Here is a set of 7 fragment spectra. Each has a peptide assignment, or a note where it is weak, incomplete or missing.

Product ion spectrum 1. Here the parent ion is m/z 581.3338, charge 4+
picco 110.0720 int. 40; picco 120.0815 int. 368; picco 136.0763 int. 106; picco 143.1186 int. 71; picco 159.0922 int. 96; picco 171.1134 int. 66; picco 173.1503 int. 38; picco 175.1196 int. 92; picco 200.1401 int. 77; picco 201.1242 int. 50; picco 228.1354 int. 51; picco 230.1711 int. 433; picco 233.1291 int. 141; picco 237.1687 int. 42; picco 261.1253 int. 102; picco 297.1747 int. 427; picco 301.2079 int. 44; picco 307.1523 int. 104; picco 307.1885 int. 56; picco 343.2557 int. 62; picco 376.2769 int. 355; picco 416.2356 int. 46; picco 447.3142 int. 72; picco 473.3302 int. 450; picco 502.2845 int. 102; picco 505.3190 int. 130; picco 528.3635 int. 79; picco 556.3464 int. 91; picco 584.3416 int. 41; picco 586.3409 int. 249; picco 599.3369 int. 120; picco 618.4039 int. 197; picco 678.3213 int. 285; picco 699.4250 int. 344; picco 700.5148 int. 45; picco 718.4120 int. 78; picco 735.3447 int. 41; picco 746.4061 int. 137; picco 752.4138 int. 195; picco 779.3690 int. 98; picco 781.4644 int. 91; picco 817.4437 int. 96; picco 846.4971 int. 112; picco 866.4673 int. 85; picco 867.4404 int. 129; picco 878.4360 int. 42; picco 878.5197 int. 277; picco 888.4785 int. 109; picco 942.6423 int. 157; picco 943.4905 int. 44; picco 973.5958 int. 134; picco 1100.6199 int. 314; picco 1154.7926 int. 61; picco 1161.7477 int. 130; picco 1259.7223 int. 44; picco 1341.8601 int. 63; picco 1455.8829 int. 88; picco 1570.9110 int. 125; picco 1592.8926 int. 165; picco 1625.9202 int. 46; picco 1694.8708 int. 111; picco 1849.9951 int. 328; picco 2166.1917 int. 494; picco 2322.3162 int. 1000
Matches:
1) [+229.1629]-IK[+229.1629]LELVGEDDAADPK[+229.1629] with a sodium ion in place of a proton (+21.982 Da) (unlocalised) - 0.90
Fragment matches:
picco 110.0720 int. 40 unknown; picco 120.0815 int. 368 unknown; picco 136.0763 int. 106 unknown; picco 143.1186 int. 71 unknown; picco 159.0922 int. 96 unknown; picco 171.1134 int. 66 unknown; picco 173.1503 int. 38 unknown; picco 175.1196 int. 92 unknown; picco 200.1401 int. 77 unknown; picco 201.1242 int. 50 unknown; picco 228.1354 int. 51 unknown; picco 230.1711 int. 433 cleaved tag; picco 233.1291 int. 141 unknown; picco 237.1687 int. 42 y2++; picco 261.1253 int. 102 unknown; picco 297.1747 int. 427 unknown; picco 301.2079 int. 44 unknown; picco 307.1523 int. 104 unknown; picco 307.1885 int. 56 unknown; picco 343.2557 int. 62 b1+; picco 376.2769 int. 355 y1+; picco 416.2356 int. 46 unknown; picco 447.3142 int. 72 unknown; picco 473.3302 int. 450 y2+; picco 502.2845 int. 102 unknown; picco 505.3190 int. 130 unknown; picco 528.3635 int. 79 b5++; picco 556.3464 int. 91 unknown; picco 584.3416 int. 41 unknown; picco 586.3409 int. 249 unknown; picco 599.3369 int. 120 unknown; picco 618.4039 int. 197 unknown; picco 678.3213 int. 285 unknown; picco 699.4250 int. 344 unknown; picco 700.5148 int. 45 b2+; picco 718.4120 int. 78 unknown; picco 735.3447 int. 41 unknown; picco 746.4061 int. 137 unknown; picco 752.4138 int. 195 y5+; picco 779.3690 int. 98 unknown; picco 781.4644 int. 91 unknown; picco 817.4437 int. 96 unknown; picco 846.4971 int. 112 unknown; picco 866.4673 int. 85 unknown; picco 867.4404 int. 129 y6+; picco 878.4360 int. 42 unknown; picco 878.5197 int. 277 unknown; picco 888.4785 int. 109 unknown; picco 942.6423 int. 157 b4+; picco 943.4905 int. 44 unknown; picco 973.5958 int. 134 unknown; picco 1100.6199 int. 314 unknown; picco 1154.7926 int. 61 b6+; picco 1161.7477 int. 130 unknown; picco 1259.7223 int. 44 unknown; picco 1341.8601 int. 63 unknown; picco 1455.8829 int. 88 b9+; picco 1570.9110 int. 125 b10+; picco 1592.8926 int. 165 unknown; picco 1625.9202 int. 46 unknown; picco 1694.8708 int. 111 unknown; picco 1849.9951 int. 328 b13+; picco 2166.1917 int. 494 unknown; picco 2322.3162 int. 1000 precursor+

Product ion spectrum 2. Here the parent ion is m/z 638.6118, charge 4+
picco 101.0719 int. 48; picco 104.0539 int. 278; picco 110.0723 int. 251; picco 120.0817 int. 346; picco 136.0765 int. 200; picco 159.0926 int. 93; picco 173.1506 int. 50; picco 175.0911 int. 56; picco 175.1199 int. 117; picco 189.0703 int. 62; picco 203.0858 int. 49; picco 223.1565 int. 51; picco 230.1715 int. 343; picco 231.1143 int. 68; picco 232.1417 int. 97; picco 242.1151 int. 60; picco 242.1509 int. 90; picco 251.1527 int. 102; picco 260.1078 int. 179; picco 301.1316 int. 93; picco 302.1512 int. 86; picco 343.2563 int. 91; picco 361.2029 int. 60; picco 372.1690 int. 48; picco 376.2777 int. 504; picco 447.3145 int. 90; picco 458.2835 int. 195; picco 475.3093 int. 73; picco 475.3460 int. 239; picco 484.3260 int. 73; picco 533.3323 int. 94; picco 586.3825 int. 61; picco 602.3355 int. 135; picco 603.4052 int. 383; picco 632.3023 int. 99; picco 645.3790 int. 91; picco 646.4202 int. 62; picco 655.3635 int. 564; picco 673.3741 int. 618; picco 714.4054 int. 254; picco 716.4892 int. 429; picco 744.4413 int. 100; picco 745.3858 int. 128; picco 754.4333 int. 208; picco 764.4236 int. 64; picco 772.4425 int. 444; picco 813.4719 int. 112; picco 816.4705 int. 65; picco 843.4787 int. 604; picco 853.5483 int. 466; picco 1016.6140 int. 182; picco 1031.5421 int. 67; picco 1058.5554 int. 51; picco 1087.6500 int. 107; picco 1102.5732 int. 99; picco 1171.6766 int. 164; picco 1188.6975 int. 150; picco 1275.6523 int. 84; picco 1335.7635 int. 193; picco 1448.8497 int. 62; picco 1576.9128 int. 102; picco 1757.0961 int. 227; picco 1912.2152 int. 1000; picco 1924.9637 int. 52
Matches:
1) [+229.1629]-IDQSVAMGALFTAYHLQVK[+229.1629] via the M+1 peak - 0.99
Intensity explained: 71% | Order taken from the database: Q3-S4
Fragment matches:
picco 101.0719 int. 48 Q immonium; picco 104.0539 int. 278 M immonium; picco 110.0723 int. 251 H immonium; picco 120.0817 int. 346 F immonium; picco 136.0765 int. 200 Y immonium; picco 159.0926 int. 93 unknown; picco 173.1506 int. 50 unknown; picco 175.0911 int. 56 internal-AM-CO; picco 175.1199 int. 117 unknown; picco 189.0703 int. 62 internal-MG; picco 203.0858 int. 49 internal-AM; picco 223.1565 int. 51 internal-HL-CO; picco 230.1715 int. 343 cleaved tag; picco 231.1143 int. 68 unknown; picco 232.1417 int. 97 unknown; picco 242.1151 int. 60 unknown; picco 242.1509 int. 90 internal-LQ; picco 251.1527 int. 102 internal-HL; picco 260.1078 int. 179 internal-AMG; picco 301.1316 int. 93 internal-YH; picco 302.1512 int. 86 unknown; picco 343.2563 int. 91 b1+; picco 361.2029 int. 60 unknown; picco 372.1690 int. 48 internal-AYH; picco 376.2777 int. 504 y1+; picco 447.3145 int. 90 unknown; picco 458.2835 int. 195 b2+; picco 475.3093 int. 73 unknown; picco 475.3460 int. 239 y2+; picco 484.3260 int. 73 unknown; picco 533.3323 int. 94 unknown; picco 586.3825 int. 61 y3-NH3+; picco 602.3355 int. 135 unknown; picco 603.4052 int. 383 y3+; picco 632.3023 int. 99 unknown; picco 645.3790 int. 91 a4+; picco 646.4202 int. 62 unknown; picco 655.3635 int. 564 b4-H2O+; picco 673.3741 int. 618 b4+; picco 714.4054 int. 254 unknown; picco 716.4892 int. 429 y4+; picco 744.4413 int. 100 unknown; picco 745.3858 int. 128 unknown; picco 754.4333 int. 208 b5-H2O+; picco 764.4236 int. 64 unknown; picco 772.4425 int. 444 b5+; picco 813.4719 int. 112 unknown; picco 816.4705 int. 65 unknown; picco 843.4787 int. 604 b6+; picco 853.5483 int. 466 y5+; picco 1016.6140 int. 182 y6+; picco 1031.5421 int. 67 b8+; picco 1058.5554 int. 51 unknown; picco 1087.6500 int. 107 y7+; picco 1102.5732 int. 99 b9+; picco 1171.6766 int. 164 y8-NH3+; picco 1188.6975 int. 150 y8+; picco 1275.6523 int. 84 unknown; picco 1335.7635 int. 193 y9+; picco 1448.8497 int. 62 y10+; picco 1576.9128 int. 102 y12+; picco 1757.0961 int. 227 unknown; picco 1912.2152 int. 1000 unknown; picco 1924.9637 int. 52 unknown

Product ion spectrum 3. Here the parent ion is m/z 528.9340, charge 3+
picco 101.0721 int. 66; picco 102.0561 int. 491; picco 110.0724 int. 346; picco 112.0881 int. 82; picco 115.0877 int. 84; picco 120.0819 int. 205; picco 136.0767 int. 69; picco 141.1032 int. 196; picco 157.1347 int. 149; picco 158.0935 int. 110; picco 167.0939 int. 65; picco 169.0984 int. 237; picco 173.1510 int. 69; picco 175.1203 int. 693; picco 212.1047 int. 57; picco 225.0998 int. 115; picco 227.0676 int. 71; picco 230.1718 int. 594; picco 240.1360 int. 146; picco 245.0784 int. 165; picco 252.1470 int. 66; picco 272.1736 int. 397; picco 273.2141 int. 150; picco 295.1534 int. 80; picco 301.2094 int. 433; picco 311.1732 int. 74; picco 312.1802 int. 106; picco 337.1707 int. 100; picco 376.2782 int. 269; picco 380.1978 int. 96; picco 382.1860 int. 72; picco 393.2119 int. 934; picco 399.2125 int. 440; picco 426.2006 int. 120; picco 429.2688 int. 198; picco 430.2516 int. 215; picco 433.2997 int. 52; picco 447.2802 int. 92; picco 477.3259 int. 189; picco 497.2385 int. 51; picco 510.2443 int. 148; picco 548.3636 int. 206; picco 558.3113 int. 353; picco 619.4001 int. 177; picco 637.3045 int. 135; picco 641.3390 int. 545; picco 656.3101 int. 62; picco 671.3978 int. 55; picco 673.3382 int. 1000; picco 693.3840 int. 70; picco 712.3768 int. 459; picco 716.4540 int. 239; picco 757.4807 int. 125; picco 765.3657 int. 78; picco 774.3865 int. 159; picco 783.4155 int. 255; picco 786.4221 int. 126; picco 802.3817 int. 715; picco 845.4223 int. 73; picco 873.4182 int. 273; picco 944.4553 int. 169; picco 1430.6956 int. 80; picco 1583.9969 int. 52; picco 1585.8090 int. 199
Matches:
1) [+229.1629]-AQ[+0.9840]QDEAALESHR - 0.60
2) [+229.1629]-AQQ[+0.9840]DEAALESHR - 0.40
These differ only in where the modification sits.
Fragment matches, assuming the first:
picco 101.0721 int. 66 Q immonium; picco 102.0561 int. 491 E immonium; picco 110.0724 int. 346 H immonium; picco 112.0881 int. 82 R-NH3 immonium; picco 115.0877 int. 84 unknown; picco 120.0819 int. 205 unknown; picco 136.0767 int. 69 unknown; picco 141.1032 int. 196 unknown; picco 157.1347 int. 149 unknown; picco 158.0935 int. 110 y1-NH3+; picco 167.0939 int. 65 unknown; picco 169.0984 int. 237 unknown; picco 173.1510 int. 69 unknown; picco 175.1203 int. 693 y1+; picco 212.1047 int. 57 unknown; picco 225.0998 int. 115 internal-SH; picco 227.0676 int. 71 internal-DE-H2O; picco 230.1718 int. 594 cleaved tag; picco 240.1360 int. 146 unknown; picco 245.0784 int. 165 internal-DE; picco 252.1470 int. 66 unknown; picco 272.1736 int. 397 unknown; picco 273.2141 int. 150 a1+; picco 295.1534 int. 80 y2-NH3+; picco 301.2094 int. 433 b1+; picco 311.1732 int. 74 unknown; picco 312.1802 int. 106 y2+; picco 337.1707 int. 100 unknown; picco 376.2782 int. 269 unknown; picco 380.1978 int. 96 unknown; picco 382.1860 int. 72 y3-NH3+; picco 393.2119 int. 934 unknown; picco 399.2125 int. 440 y3+; picco 426.2006 int. 120 unknown; picco 429.2688 int. 198 unknown; picco 430.2516 int. 215 b2+; picco 433.2997 int. 52 unknown; picco 447.2802 int. 92 unknown; picco 477.3259 int. 189 unknown; picco 497.2385 int. 51 unknown; picco 510.2443 int. 148 y4-H2O+; picco 548.3636 int. 206 unknown; picco 558.3113 int. 353 b3+; picco 619.4001 int. 177 unknown; picco 637.3045 int. 135 unknown; picco 641.3390 int. 545 y5+; picco 656.3101 int. 62 b4-NH3+; picco 671.3978 int. 55 unknown; picco 673.3382 int. 1000 b4+; picco 693.3840 int. 70 unknown; picco 712.3768 int. 459 y6+; picco 716.4540 int. 239 unknown; picco 757.4807 int. 125 unknown; picco 765.3657 int. 78 unknown; picco 774.3865 int. 159 a5+; picco 783.4155 int. 255 y7+; picco 786.4221 int. 126 unknown; picco 802.3817 int. 715 b5+; picco 845.4223 int. 73 a6+; picco 873.4182 int. 273 b6+; picco 944.4553 int. 169 b7+; picco 1430.6956 int. 80 unknown; picco 1583.9969 int. 52 unknown; picco 1585.8090 int. 199 unknown

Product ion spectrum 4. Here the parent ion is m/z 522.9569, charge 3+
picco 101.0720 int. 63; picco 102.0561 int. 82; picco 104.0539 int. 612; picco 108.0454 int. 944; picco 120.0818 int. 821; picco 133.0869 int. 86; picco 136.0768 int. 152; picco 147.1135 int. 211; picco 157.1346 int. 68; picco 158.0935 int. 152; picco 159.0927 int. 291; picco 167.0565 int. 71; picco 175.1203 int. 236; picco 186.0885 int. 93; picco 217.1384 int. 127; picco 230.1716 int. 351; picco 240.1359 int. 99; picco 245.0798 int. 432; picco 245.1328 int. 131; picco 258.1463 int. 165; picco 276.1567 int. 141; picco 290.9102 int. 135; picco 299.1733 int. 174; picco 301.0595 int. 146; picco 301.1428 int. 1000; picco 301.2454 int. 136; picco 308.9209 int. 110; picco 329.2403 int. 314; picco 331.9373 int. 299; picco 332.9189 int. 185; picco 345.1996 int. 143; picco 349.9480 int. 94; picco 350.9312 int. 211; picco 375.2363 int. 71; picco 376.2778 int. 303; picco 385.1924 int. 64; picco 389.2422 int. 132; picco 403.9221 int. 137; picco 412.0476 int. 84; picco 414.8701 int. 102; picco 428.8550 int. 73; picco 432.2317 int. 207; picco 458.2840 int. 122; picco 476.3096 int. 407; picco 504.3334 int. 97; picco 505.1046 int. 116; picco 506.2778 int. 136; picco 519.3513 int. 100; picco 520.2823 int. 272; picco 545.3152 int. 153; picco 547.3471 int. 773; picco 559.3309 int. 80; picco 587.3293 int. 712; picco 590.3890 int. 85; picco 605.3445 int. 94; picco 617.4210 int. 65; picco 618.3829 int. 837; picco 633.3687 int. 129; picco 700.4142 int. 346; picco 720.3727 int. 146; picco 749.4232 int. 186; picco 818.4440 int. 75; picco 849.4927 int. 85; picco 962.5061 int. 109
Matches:
1) [+229.1629]-DLGHPNAAGEK[+229.1629] - 0.30
Fragment matches:
picco 101.0720 int. 63 unknown; picco 102.0561 int. 82 E immonium; picco 104.0539 int. 612 unknown; picco 108.0454 int. 944 unknown; picco 120.0818 int. 821 unknown; picco 133.0869 int. 86 unknown; picco 136.0768 int. 152 unknown; picco 147.1135 int. 211 unknown; picco 157.1346 int. 68 unknown; picco 158.0935 int. 152 unknown; picco 159.0927 int. 291 unknown; picco 167.0565 int. 71 unknown; picco 175.1203 int. 236 unknown; picco 186.0885 int. 93 unknown; picco 217.1384 int. 127 unknown; picco 230.1716 int. 351 cleaved tag; picco 240.1359 int. 99 unknown; picco 245.0798 int. 432 unknown; picco 245.1328 int. 131 unknown; picco 258.1463 int. 165 unknown; picco 276.1567 int. 141 unknown; picco 290.9102 int. 135 unknown; picco 299.1733 int. 174 unknown; picco 301.0595 int. 146 unknown; picco 301.1428 int. 1000 unknown; picco 301.2454 int. 136 unknown; picco 308.9209 int. 110 unknown; picco 329.2403 int. 314 unknown; picco 331.9373 int. 299 unknown; picco 332.9189 int. 185 unknown; picco 345.1996 int. 143 b1+; picco 349.9480 int. 94 unknown; picco 350.9312 int. 211 unknown; picco 375.2363 int. 71 unknown; picco 376.2778 int. 303 y1+; picco 385.1924 int. 64 unknown; picco 389.2422 int. 132 unknown; picco 403.9221 int. 137 unknown; picco 412.0476 int. 84 unknown; picco 414.8701 int. 102 unknown; picco 428.8550 int. 73 unknown; picco 432.2317 int. 207 b6++; picco 458.2840 int. 122 b2+; picco 476.3096 int. 407 unknown; picco 504.3334 int. 97 unknown; picco 505.1046 int. 116 unknown; picco 506.2778 int. 136 unknown; picco 519.3513 int. 100 unknown; picco 520.2823 int. 272 unknown; picco 545.3152 int. 153 y3-NH3+; picco 547.3471 int. 773 unknown; picco 559.3309 int. 80 unknown; picco 587.3293 int. 712 unknown; picco 590.3890 int. 85 unknown; picco 605.3445 int. 94 unknown; picco 617.4210 int. 65 unknown; picco 618.3829 int. 837 unknown; picco 633.3687 int. 129 y4+; picco 700.4142 int. 346 unknown; picco 720.3727 int. 146 unknown; picco 749.4232 int. 186 b5+; picco 818.4440 int. 75 y6+; picco 849.4927 int. 85 unknown; picco 962.5061 int. 109 unknown

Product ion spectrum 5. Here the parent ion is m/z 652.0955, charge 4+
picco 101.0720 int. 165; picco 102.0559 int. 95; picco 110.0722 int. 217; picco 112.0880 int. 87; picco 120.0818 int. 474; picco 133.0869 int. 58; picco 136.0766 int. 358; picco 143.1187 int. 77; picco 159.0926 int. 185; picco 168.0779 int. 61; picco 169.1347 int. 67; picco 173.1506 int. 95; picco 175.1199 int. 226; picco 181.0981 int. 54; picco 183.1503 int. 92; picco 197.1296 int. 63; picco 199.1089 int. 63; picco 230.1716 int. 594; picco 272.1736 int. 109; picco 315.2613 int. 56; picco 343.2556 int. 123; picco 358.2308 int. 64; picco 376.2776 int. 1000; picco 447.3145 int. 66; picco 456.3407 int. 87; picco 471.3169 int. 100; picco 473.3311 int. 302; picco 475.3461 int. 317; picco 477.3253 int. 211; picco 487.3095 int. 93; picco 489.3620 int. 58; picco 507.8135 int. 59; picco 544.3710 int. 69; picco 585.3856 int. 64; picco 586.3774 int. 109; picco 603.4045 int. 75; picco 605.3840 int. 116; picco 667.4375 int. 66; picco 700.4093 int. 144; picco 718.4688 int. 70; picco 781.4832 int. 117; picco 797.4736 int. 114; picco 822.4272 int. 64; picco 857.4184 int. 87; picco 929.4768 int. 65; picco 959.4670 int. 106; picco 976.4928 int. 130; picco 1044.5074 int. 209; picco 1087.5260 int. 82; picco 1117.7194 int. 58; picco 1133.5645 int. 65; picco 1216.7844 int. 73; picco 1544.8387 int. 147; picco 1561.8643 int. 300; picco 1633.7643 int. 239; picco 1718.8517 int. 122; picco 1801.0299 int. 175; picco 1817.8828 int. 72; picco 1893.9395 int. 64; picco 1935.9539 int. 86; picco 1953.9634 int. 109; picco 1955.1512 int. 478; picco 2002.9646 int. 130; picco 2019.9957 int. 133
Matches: not identified

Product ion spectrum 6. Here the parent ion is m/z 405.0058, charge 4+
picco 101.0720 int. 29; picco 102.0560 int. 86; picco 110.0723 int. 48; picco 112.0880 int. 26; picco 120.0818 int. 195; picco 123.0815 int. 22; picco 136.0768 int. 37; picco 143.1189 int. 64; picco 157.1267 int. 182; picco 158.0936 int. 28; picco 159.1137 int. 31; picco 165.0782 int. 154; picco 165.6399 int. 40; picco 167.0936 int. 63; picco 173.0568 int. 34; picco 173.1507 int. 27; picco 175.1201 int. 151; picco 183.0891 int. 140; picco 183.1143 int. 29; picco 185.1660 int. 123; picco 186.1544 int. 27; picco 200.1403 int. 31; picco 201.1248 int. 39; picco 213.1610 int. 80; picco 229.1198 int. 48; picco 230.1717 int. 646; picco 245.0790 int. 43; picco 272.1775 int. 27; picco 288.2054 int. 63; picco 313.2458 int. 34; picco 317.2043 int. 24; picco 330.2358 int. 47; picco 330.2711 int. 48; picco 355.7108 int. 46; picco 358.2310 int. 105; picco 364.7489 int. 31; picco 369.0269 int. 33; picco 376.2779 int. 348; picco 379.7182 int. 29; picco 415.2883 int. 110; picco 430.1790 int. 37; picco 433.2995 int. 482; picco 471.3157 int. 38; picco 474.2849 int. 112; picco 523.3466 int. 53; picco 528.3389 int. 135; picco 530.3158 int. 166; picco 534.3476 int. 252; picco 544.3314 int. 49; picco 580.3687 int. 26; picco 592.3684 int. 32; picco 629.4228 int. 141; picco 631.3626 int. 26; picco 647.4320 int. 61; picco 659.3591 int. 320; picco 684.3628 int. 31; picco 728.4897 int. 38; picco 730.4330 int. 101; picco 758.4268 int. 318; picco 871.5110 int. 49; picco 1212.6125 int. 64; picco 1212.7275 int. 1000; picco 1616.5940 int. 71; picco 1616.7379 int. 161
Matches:
1) K[+229.1629]GDEVIVLTGK[+229.1629] - 0.95
Intensity explained: 46% | Order taken from the database: K1-G2
Fragment matches:
picco 101.0720 int. 29 unknown; picco 102.0560 int. 86 E immonium; picco 110.0723 int. 48 unknown; picco 112.0880 int. 26 unknown; picco 120.0818 int. 195 unknown; picco 123.0815 int. 22 unknown; picco 136.0768 int. 37 unknown; picco 143.1189 int. 64 unknown; picco 157.1267 int. 182 unknown; picco 158.0936 int. 28 unknown; picco 159.1137 int. 31 unknown; picco 165.0782 int. 154 unknown; picco 165.6399 int. 40 unknown; picco 167.0936 int. 63 unknown; picco 173.0568 int. 34 unknown; picco 173.1507 int. 27 unknown; picco 175.1201 int. 151 unknown; picco 183.0891 int. 140 unknown; picco 183.1143 int. 29 unknown; picco 185.1660 int. 123 unknown; picco 186.1544 int. 27 unknown; picco 200.1403 int. 31 unknown; picco 201.1248 int. 39 unknown; picco 213.1610 int. 80 unknown; picco 229.1198 int. 48 unknown; picco 230.1717 int. 646 cleaved tag; picco 245.0790 int. 43 unknown; picco 272.1775 int. 27 unknown; picco 288.2054 int. 63 unknown; picco 313.2458 int. 34 unknown; picco 317.2043 int. 24 unknown; picco 330.2358 int. 47 unknown; picco 330.2711 int. 48 a1+; picco 355.7108 int. 46 unknown; picco 358.2310 int. 105 unknown; picco 364.7489 int. 31 y5-H2O++; picco 369.0269 int. 33 unknown; picco 376.2779 int. 348 y1+; picco 379.7182 int. 29 b5++; picco 415.2883 int. 110 b2+; picco 430.1790 int. 37 unknown; picco 433.2995 int. 482 y2+; picco 471.3157 int. 38 y7-NH3++; picco 474.2849 int. 112 unknown; picco 523.3466 int. 53 unknown; picco 528.3389 int. 135 unknown; picco 530.3158 int. 166 b3+; picco 534.3476 int. 252 y3+; picco 544.3314 int. 49 unknown; picco 580.3687 int. 26 unknown; picco 592.3684 int. 32 unknown; picco 629.4228 int. 141 y4-H2O+; picco 631.3626 int. 26 a4+; picco 647.4320 int. 61 y4+; picco 659.3591 int. 320 b4+; picco 684.3628 int. 31 unknown; picco 728.4897 int. 38 y5-H2O+; picco 730.4330 int. 101 a5+; picco 758.4268 int. 318 b5+; picco 871.5110 int. 49 b6+; picco 1212.6125 int. 64 unknown; picco 1212.7275 int. 1000 unknown; picco 1616.5940 int. 71 unknown; picco 1616.7379 int. 161 unknown

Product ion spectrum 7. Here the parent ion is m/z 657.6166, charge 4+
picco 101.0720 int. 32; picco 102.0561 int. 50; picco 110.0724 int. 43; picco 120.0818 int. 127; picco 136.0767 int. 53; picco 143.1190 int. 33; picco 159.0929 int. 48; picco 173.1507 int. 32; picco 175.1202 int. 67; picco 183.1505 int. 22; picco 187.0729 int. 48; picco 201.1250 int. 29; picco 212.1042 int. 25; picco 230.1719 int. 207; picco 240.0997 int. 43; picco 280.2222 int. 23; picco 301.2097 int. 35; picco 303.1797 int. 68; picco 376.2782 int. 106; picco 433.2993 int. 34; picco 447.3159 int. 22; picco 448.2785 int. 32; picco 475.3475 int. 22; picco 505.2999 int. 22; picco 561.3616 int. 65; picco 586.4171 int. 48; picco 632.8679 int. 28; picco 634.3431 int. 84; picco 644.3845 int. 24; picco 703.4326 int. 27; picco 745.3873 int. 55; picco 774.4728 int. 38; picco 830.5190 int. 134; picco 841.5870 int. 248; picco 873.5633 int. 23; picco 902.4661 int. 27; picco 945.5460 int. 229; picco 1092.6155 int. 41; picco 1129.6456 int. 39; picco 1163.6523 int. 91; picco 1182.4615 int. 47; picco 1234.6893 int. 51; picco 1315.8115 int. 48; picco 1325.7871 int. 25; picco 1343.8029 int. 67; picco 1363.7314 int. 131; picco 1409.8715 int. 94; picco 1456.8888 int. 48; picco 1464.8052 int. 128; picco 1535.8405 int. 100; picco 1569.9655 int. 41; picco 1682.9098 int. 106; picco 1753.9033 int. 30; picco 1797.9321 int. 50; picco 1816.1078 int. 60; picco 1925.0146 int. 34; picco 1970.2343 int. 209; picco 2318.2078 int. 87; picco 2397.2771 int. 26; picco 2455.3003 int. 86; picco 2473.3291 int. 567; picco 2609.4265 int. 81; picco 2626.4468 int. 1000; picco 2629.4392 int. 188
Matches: none found

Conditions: The biological material was derived from Cupriavidus necator H16. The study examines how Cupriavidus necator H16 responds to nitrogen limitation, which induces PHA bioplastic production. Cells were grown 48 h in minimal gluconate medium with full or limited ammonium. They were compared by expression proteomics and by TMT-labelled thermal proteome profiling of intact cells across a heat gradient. Cells lysed in urea or heated over a 30–100 °C gradient then lysed; tryptic digestion, TMT-10plex labelling for thermal profiling; nano-LC C18, 300 min gradient; Q Exactive positive mode, top-12 DDA HCD; MaxQuant search. Protease: trypsin. Data acquired on Q Exactive. Fragments with a clear isotope pattern were recalculated as singly charged ions.